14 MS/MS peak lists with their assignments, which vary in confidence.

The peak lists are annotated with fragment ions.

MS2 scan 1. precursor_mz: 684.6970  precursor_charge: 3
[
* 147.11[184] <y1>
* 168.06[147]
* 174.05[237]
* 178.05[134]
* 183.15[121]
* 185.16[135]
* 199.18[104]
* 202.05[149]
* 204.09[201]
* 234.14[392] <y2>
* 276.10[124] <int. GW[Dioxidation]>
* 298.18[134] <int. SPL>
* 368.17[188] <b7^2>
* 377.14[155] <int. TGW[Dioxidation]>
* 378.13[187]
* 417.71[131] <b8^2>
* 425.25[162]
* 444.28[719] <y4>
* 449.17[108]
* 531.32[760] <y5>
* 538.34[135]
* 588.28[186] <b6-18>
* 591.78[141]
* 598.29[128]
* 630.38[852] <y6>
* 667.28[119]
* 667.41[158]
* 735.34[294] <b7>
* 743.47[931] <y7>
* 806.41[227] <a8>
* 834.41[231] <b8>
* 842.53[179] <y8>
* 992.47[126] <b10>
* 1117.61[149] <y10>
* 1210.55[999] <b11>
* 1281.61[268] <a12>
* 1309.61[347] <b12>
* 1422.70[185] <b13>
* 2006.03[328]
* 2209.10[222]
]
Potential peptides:
* GGPEKHEVTGW[Dioxidation]VLVSPLSK 0.90

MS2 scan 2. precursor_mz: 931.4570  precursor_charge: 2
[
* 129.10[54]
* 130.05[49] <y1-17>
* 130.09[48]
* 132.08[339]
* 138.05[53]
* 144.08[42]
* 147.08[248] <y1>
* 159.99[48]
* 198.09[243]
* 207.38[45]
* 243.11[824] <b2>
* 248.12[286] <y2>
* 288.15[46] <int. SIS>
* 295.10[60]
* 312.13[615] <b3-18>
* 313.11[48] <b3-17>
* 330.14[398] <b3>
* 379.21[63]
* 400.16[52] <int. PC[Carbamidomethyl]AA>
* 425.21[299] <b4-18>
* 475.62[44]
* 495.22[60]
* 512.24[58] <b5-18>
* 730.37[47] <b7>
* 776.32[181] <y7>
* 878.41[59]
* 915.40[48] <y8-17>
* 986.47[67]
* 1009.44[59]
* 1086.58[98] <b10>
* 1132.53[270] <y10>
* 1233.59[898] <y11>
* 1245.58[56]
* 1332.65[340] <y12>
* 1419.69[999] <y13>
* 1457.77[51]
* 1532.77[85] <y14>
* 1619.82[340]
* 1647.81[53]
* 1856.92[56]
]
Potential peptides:
* [Carbamidomethyl]-GQSISVTSIRPC[Carbamidomethyl]AAETQ 0.75

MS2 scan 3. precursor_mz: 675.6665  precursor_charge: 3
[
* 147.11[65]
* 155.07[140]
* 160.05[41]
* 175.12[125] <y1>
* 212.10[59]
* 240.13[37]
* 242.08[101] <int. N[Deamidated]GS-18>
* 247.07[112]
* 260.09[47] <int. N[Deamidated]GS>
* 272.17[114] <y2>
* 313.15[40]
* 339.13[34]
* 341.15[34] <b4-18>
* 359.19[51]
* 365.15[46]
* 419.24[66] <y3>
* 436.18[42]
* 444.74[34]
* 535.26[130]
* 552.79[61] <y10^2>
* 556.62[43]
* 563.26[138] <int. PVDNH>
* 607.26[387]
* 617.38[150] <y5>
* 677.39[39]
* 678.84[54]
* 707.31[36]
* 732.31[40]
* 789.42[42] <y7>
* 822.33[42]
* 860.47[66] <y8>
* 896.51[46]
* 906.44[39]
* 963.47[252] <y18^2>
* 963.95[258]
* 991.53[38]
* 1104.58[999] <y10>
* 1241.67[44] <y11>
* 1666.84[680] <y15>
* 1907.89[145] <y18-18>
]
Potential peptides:
* VN[Deamidated]GSPVDNHPFAGDVVFPR 0.65
* VNGSPVDN[Deamidated]HPFAGDVVFPR 0.30
Too few site-determining ions to place the modification firmly.

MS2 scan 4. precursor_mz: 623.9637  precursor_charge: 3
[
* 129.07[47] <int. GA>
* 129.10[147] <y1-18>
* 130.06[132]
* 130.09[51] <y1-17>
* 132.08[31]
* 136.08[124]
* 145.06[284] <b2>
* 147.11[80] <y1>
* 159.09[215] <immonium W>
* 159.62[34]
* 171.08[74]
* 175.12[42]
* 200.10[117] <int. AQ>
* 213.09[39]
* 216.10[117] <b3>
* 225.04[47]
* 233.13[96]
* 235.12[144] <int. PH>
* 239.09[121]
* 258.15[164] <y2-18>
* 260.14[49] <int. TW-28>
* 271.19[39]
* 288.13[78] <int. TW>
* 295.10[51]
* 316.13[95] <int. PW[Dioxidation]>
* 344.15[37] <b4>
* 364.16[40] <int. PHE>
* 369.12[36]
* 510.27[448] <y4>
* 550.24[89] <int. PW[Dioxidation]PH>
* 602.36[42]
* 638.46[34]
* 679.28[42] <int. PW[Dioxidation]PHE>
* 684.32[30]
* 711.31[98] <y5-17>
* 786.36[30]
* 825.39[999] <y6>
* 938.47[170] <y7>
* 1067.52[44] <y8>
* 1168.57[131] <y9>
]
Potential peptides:
* SGAQATWTELPW[Dioxidation]PHEK 0.90

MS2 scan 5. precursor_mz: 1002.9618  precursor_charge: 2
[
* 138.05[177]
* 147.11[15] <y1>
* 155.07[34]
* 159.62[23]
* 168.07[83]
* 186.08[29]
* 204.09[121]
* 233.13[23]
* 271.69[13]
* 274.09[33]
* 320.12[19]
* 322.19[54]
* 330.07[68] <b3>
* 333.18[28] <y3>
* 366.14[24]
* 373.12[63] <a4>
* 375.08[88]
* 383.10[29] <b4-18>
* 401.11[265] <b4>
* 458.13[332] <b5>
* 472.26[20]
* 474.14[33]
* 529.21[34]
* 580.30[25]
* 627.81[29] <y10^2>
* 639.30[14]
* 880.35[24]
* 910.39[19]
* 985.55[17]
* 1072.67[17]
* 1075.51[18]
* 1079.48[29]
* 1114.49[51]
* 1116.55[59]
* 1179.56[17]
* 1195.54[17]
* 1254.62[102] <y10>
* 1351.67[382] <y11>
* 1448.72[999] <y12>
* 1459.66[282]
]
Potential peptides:
* C[Pyro-carbamidomethyl]EGAGVPPPAFEWYKGEK 0.40

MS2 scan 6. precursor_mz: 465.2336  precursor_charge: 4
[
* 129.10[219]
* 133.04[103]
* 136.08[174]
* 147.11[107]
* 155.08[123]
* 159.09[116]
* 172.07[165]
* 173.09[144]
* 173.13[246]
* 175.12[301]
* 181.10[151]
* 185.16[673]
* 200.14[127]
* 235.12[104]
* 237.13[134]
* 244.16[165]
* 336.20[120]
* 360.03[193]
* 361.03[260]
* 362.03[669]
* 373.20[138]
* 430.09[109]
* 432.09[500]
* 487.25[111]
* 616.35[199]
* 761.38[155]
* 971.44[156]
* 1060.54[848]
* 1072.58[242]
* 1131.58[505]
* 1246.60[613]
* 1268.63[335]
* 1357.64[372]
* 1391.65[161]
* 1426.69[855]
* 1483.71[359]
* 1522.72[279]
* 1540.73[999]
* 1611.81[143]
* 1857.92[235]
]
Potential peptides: not identified

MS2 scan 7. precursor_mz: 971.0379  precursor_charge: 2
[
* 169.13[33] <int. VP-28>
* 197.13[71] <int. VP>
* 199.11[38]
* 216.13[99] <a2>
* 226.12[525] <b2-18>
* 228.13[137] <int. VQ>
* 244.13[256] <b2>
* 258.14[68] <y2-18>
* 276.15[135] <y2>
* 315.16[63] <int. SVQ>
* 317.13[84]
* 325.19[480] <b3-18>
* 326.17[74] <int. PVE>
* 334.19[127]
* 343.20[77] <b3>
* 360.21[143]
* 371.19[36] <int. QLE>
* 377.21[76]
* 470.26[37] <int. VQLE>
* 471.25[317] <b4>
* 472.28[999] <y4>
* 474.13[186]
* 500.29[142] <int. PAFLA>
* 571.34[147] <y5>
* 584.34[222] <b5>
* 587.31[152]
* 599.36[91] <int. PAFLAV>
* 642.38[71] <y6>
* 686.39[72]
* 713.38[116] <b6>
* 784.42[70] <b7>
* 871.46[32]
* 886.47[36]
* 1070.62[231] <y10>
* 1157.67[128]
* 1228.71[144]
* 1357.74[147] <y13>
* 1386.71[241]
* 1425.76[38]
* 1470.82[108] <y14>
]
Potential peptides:
* [Carbamidomethyl]-VSVQLEASPAFLAVPVEK 0.70

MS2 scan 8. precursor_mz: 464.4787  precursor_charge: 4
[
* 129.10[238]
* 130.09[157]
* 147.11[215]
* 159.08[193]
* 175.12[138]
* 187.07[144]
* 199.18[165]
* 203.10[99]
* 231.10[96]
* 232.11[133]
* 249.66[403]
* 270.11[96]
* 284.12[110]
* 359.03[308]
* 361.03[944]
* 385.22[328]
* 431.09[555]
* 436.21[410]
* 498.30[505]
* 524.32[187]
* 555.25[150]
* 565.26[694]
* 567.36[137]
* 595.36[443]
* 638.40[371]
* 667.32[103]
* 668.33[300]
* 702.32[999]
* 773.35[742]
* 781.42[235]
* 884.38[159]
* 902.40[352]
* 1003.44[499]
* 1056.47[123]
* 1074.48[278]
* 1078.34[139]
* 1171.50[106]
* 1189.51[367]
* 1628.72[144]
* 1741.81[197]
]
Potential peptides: unidentified

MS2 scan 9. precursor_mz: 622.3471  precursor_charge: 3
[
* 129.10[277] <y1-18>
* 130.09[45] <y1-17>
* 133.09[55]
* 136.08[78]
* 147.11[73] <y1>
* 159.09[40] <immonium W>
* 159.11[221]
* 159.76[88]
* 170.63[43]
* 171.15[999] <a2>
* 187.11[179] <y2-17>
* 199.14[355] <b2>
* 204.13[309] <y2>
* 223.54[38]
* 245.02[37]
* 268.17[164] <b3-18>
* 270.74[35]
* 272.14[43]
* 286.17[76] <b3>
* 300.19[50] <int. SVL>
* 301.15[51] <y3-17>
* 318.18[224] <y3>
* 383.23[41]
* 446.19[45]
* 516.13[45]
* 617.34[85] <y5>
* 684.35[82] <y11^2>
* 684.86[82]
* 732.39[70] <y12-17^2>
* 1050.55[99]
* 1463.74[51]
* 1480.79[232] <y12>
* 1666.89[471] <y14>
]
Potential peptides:
* VVSVLTVLH[Carbamidomethyl]QDWLNGK 0.55
* VVSVLTVLHQD[Carbamidomethyl]WLNGK 0.15
Too few site-determining ions to place the modification firmly.

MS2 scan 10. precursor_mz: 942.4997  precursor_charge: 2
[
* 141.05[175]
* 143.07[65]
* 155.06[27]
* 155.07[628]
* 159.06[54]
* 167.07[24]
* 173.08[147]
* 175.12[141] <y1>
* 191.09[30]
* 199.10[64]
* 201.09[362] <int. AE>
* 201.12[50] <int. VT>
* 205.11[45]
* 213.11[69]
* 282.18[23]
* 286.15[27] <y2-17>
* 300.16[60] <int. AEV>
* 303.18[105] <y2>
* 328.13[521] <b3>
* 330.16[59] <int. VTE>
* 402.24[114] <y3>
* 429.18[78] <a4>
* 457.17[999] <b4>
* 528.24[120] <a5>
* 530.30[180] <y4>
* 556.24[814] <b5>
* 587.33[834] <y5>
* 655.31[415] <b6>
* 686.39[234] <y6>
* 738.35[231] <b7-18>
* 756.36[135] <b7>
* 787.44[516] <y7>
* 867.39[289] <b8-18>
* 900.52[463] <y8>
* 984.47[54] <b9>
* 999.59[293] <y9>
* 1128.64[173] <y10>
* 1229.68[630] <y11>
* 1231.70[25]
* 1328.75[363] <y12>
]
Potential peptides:
* C[Pyro-carbamidomethyl]LAEVVTEVLTVGQVQR 0.70

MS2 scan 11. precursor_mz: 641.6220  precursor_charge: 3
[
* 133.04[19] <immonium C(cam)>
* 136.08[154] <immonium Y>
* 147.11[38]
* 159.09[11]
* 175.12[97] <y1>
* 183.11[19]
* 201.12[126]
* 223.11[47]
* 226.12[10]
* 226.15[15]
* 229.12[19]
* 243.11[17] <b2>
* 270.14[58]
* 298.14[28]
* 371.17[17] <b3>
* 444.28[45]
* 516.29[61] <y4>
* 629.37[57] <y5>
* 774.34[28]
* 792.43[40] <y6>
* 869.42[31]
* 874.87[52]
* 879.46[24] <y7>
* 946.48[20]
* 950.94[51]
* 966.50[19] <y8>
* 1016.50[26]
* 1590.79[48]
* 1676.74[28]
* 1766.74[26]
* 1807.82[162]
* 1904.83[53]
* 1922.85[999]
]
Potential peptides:
* QNQC[Carbamidomethyl]FYN[Deamidated]SSYLNVQR at M+1 0.85

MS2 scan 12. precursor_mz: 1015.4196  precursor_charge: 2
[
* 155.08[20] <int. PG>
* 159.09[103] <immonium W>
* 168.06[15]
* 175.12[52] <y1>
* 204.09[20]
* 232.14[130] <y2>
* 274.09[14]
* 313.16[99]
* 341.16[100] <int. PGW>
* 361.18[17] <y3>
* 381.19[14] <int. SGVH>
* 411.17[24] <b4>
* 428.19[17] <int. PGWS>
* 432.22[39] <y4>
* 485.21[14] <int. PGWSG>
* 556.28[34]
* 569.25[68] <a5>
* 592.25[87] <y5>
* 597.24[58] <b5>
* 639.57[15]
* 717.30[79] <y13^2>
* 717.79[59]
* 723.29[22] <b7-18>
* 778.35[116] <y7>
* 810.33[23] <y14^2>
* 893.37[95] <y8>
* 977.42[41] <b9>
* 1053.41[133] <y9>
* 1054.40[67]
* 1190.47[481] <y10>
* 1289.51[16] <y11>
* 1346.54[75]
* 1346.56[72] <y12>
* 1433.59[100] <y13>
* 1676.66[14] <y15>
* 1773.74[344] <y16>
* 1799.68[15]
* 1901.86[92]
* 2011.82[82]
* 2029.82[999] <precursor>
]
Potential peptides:
* C[Pyro-carbamidomethyl]LPGWSGVHC[Carbamidomethyl]DSVC[Carbamidomethyl]AEGR 0.75

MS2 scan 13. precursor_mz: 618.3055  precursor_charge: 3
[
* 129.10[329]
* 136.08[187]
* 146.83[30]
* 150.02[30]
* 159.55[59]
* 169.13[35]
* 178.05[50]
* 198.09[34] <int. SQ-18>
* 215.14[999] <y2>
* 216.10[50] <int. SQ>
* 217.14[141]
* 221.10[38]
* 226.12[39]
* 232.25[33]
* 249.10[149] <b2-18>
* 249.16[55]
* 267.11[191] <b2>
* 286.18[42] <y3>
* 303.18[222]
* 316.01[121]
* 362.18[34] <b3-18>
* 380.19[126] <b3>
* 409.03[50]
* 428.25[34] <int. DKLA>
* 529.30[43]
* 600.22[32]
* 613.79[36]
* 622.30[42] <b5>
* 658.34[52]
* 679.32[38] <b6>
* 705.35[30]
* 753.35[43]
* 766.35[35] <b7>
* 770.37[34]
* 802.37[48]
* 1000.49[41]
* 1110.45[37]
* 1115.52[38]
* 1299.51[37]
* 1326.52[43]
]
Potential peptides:
* EHLNQGSSQETDKLAPV 0.90

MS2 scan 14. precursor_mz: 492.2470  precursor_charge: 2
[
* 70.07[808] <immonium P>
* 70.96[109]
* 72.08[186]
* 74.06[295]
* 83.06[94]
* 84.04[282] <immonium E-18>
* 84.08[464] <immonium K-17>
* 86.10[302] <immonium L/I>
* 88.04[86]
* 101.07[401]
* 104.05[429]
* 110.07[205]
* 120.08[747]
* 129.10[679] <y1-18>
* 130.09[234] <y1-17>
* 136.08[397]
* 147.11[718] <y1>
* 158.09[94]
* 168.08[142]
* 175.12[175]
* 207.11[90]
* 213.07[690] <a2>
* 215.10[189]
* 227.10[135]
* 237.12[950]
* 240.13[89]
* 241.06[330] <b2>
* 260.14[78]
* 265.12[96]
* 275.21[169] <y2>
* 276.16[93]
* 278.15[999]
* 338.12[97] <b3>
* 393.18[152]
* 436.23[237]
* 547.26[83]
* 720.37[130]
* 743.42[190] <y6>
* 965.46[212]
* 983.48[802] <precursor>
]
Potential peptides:
* C[Pyro-carbamidomethyl]PPELEKK 0.60

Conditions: Species: Homo sapiens. Digested with trypsin. The peptides were measured on Q Exactive. Charge deconvolution was applied to those fragments whose charge was readable.